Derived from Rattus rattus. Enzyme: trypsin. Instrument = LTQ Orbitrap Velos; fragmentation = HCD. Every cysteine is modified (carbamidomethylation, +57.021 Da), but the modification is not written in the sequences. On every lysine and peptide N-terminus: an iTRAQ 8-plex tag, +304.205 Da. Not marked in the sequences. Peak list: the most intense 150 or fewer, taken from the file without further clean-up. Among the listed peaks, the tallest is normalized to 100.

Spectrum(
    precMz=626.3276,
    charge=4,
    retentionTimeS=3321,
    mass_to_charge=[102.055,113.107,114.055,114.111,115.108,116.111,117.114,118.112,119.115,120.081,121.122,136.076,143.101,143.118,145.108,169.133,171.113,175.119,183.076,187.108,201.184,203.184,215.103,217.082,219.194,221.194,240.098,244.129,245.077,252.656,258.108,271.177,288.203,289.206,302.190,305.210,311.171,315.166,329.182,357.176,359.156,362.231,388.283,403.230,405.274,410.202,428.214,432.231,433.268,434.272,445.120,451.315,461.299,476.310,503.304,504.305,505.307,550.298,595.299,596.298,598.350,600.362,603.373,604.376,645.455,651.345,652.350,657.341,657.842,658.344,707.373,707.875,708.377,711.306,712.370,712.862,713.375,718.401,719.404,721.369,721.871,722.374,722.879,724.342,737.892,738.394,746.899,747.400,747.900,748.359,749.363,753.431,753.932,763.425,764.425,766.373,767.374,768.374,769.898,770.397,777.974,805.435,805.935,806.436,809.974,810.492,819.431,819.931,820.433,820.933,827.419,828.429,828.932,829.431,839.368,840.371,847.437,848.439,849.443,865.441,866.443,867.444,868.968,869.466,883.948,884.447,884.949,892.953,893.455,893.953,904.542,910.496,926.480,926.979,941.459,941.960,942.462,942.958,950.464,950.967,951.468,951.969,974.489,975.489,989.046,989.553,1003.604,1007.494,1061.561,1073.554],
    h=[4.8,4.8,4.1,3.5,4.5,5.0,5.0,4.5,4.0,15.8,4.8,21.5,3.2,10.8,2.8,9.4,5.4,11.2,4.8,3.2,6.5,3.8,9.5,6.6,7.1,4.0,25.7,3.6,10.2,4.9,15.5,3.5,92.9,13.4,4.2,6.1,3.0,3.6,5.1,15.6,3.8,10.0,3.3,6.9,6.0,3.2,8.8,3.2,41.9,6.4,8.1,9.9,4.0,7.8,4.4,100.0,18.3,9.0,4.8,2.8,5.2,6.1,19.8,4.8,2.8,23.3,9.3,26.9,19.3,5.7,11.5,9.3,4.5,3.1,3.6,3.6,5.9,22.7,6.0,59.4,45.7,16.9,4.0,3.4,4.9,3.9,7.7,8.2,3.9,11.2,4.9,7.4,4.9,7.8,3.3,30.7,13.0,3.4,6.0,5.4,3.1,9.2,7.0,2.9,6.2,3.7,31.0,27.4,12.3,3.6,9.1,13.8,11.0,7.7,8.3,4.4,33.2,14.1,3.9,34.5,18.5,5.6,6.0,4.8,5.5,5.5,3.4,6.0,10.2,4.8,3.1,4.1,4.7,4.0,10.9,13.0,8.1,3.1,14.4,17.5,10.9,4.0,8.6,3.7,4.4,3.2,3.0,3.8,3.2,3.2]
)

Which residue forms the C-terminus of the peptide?
R (arginine).

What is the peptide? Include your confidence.
GAAVDEYFRQPVVDTFDIR (prob. 99%)

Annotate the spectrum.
{"504.305": "b3", "288.203": "y2", "721.369": "b10²⁺", "721.871": "b10²⁺ 13C", "433.268": "b2", "865.441": "y7", "847.437": "b6", "819.431": "b12²⁺", "766.373": "y6", "819.931": "b12²⁺ 13C", "657.341": "b9²⁺", "651.345": "y5", "718.401": "b5", "136.076": "imm. Y", "603.373": "b4", "657.842": "b9²⁺ 13C", "866.443": "y7 13C", "505.307": "b3 13C", "950.967": "y15²⁺ 13C", "722.374": "b10²⁺ 13C2", "357.176": "int(AAVD)", "950.464": "y15²⁺", "848.439": "b6 13C", "828.429": "y13²⁺", "289.206": "y2 13C", "941.960": "y15-H2O²⁺ 13C", "767.374": "y6 13C", "820.433": "b12²⁺ 13C2", "748.359": "y6-H2O", "175.119": "y1", "828.932": "y13²⁺ 13C", "941.459": "y15-H2O²⁺", "951.468": "y15²⁺ 13C2", "143.118": "int(AV-CO)", "245.077": "int(DE)", "893.455": "y14²⁺ 13C", "362.231": "b1", "215.103": "int(VD)", "652.350": "y5 13C", "550.298": "y4", "747.400": "y12²⁺ 13C", "942.462": "y15-H2O²⁺ 13C2", "476.310": "a3", "829.431": "y13²⁺ 13C2", "746.899": "y12²⁺", "403.230": "y3", "217.082": "int(DT)", "434.272": "b2 13C", "305.210": "whole tag", "892.953": "y14²⁺", "769.898": "b11²⁺", "868.968": "b13²⁺", "719.404": "b5 13C", "405.274": "a2", "713.375": "b10-NH3²⁺ 13C", "658.344": "b9²⁺ 13C2", "867.444": "y7 13C2", "883.948": "y14-H2O²⁺", "884.447": "y14-H2O²⁺ 13C", "770.397": "b11²⁺ 13C", "171.113": "int(AV)", "116.111": "reporter", "117.114": "reporter", "737.892": "y12-H2O²⁺", "749.363": "y6-H2O 13C", "121.122": "reporter", "113.107": "reporter", "595.299": "int(YFRQ)", "604.376": "b4 13C", "102.055": "imm. E", "869.466": "b13²⁺ 13C", "893.953": "y14²⁺ 13C2", "926.480": "b14²⁺", "118.112": "reporter", "115.108": "reporter", "926.979": "b14²⁺ 13C", "951.969": "y15²⁺ 13C3", "119.115": "reporter", "722.879": "b10²⁺ 13C3", "738.394": "y12-H2O²⁺ 13C", "849.443": "b6 13C2", "747.900": "y12²⁺ 13C2", "712.370": "b10-H2O²⁺", "820.933": "b12²⁺ 13C3", "712.862": "b10-NH3²⁺", "114.111": "reporter", "271.177": "y2-NH3", "768.374": "y6 13C2", "884.949": "y14-H2O²⁺ 13C2", "187.108": "int(VD-CO)", "432.231": "int(FRQ)", "1061.561": "y9", "942.958": "y15-H2O²⁺ 13C3", "596.298": "int(YFRQ) 13C"}

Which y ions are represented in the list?
y1, y2, y3, y4, y5, y6, y7, y9, y12, y13, y14 and y15.

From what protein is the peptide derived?
Histone-arginine methyltransferase CARM1 (Carm1, Q4AE70, Rattus norvegicus), residues 329 to 347.

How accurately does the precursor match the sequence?
Referenced to the computed m/z of 626.3287, the error is -1.8 ppm.

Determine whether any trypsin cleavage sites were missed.
1, after R9.